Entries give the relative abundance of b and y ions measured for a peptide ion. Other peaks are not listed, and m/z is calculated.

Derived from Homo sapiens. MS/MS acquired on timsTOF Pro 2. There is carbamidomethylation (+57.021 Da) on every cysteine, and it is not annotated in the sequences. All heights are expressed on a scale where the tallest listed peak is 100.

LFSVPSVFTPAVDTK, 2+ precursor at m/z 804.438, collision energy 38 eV
462.256, 100.0 (y4)
630.346, 78.8 (y6)
631.345, 86.4 (b6)
731.393, 13.6 (y7)
878.462, 92.4 (y8)
1161.615, 47.0 (y11)

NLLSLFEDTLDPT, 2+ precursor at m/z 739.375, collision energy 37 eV
228.134, 33.8 (b2)
332.145, 97.2 (y3)
341.218, 81.7 (b3)
428.250, 100.0 (b4)
541.334, 93.0 (b5)
688.403, 12.7 (b6)
790.346, 63.4 (y7)
817.445, 81.7 (b7)
1050.499, 16.9 (y9)
1146.604, 73.2 (b10)
1261.631, 77.4 (b11)

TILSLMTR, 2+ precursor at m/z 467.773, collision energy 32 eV
276.167, 14.7 (y2)
407.207, 12.9 (y3)
415.255, 10.5 (b4)
520.291, 21.8 (y4)
607.323, 100.0 (y5)
720.407, 99.1 (y6)
833.491, 18.7 (y7)

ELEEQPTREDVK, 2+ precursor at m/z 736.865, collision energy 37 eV
372.177, 100.0 (b3)
490.251, 97.1 (y4)
501.219, 94.3 (b4)
629.278, 90.0 (b5)
844.452, 70.0 (y7)
972.511, 51.4 (y8)
1101.553, 41.4 (y9)
1227.549, 61.4 (b10)
1230.596, 70.0 (y10)
1326.617, 14.3 (b11)

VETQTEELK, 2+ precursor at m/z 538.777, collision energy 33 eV
458.225, 59.2 (b4)
518.282, 72.4 (y4)
747.388, 56.6 (y6)
848.436, 100.0 (y7)
977.479, 73.7 (y8)

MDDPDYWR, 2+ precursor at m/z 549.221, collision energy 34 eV
247.075, 88.5 (b2)
361.198, 46.6 (y2)
362.102, 34.4 (b3)
524.262, 54.2 (y3)
639.289, 47.3 (y4)
736.341, 100.0 (y5)
851.368, 58.0 (y6)
966.395, 72.5 (y7)

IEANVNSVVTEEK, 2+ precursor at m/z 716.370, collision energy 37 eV
243.134, 100.0 (b2)
276.155, 72.5 (y2)
314.171, 43.8 (b3)
405.198, 38.7 (y3)
428.214, 92.5 (b4)
506.246, 65.0 (y4)
527.282, 33.7 (b5)
605.314, 58.7 (y5)
704.383, 93.8 (y6)
791.415, 95.0 (y7)
905.457, 50.0 (y8)
1004.526, 38.7 (y9)
1118.569, 38.7 (y10)
1189.606, 67.5 (y11)
1318.649, 26.2 (y12)

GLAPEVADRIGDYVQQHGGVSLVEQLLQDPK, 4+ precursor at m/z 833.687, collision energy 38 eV
244.166, 100.0 (y2)
359.193, 18.2 (y3)
468.245, 31.8 (b5)
485.764, 61.4 (y8^2)
487.251, 71.2 (y4)
535.298, 59.9 (y9^2)
600.335, 45.5 (y5)
713.401, 52.3 (y13^2)
713.419, 55.3 (y6)
841.478, 62.9 (y7)
970.520, 47.0 (y8)
1069.589, 14.4 (y9)
1075.535, 79.5 (b21^2)
1132.077, 59.1 (b22^2)
1181.611, 53.0 (b23^2)